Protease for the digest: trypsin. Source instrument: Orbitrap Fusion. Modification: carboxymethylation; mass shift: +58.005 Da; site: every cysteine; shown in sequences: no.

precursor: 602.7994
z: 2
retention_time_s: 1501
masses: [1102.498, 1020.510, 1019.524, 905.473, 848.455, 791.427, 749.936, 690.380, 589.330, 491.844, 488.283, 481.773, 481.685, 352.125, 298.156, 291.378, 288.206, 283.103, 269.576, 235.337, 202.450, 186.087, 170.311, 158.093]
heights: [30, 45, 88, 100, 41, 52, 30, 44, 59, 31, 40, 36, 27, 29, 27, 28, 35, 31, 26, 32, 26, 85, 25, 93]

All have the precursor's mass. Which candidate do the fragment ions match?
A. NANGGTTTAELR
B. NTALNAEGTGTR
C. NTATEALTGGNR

A, i.e. NANGGTTTAELR.

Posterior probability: 99%
Interpreted peaks:
- a2, 158.093
- b2, 186.087
- b3-NH3, 283.103
- y2, 288.206
- y4, 488.283
- y5, 589.330
- y6, 690.380
- y7, 791.427
- y8, 848.455
- y9, 905.473
- y10, 1019.524